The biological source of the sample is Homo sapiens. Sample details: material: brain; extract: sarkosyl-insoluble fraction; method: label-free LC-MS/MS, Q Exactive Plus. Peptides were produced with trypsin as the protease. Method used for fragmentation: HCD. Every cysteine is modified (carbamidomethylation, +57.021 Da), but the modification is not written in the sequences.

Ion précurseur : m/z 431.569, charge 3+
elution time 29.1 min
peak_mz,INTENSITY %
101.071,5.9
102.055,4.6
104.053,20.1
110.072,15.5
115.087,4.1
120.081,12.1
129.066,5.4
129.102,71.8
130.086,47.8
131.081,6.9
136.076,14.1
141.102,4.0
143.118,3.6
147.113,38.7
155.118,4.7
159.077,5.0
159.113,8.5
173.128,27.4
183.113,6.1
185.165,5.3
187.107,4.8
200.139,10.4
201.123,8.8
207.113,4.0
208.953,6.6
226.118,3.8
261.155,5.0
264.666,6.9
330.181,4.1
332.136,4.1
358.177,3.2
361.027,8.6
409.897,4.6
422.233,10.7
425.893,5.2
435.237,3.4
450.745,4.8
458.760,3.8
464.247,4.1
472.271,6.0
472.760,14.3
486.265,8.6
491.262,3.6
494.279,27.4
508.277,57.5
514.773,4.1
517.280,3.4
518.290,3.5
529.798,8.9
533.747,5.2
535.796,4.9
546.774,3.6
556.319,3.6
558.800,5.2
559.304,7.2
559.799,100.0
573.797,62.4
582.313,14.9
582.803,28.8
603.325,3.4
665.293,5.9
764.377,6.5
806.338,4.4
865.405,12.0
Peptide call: SARQIMRTAMK (very high)
Modified residues: none
Molecular formula: C52H97N19O15S2
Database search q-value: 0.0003
From protein: Glutamate dehydrogenase 1, mitochondrial (GLUD1, P00367)
Peak labels:
101.07 → Q immonium
104.05 → M immonium
129.10 → y1-H2O
130.09 → y1-NH3
131.08 → a2
147.11 → y1
159.08 → b2
422.23 → b7^2
425.89 → prec-NH3^3
464.25 → b8-NH3^2
472.76 → b8^2
508.28 → b9^2
556.32 → b5
559.30 → y9-NH3^2
573.80 → b10^2